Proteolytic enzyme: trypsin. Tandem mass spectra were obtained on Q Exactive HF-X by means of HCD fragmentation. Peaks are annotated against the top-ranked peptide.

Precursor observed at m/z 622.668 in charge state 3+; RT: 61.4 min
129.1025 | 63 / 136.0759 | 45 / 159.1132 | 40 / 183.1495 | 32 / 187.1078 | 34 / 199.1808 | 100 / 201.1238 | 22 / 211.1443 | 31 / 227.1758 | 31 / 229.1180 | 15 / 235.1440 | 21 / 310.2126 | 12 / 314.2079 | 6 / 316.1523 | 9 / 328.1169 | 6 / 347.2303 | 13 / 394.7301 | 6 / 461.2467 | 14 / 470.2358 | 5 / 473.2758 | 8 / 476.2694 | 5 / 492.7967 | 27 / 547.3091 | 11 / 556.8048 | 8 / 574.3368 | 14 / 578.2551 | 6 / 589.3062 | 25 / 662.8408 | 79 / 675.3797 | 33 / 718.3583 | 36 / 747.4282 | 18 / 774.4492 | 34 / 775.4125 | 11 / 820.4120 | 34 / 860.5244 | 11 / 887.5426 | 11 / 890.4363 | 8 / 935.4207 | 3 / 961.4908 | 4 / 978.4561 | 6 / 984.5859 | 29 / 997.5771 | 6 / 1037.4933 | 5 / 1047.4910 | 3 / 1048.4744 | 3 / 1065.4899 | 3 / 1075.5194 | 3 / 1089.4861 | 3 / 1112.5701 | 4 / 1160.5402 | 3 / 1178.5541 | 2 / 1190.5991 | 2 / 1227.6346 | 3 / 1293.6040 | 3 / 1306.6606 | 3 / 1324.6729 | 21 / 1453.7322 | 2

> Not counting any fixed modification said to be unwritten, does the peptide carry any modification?
No.

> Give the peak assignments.
y1-H2O: 129.1025
a2: 199.1808
b2: 227.1758
b3: 314.2079
internal SVE: 316.1523
internal PDD: 328.1169
y3: 347.2303
y4: 476.2694
y5: 547.3091
y10^2: 556.8048
internal PDDHL: 578.2551
y12^2: 662.8408
y13-H2O^2: 718.3583
y7: 747.4282
y15^2: 820.4120
y8: 860.5244
y9: 997.5771
y11: 1227.6346
y12-H2O: 1306.6606
y12: 1324.6729
y13: 1453.7322

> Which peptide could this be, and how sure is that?
* LLSVEPDDHLTVAESLK, probability 99%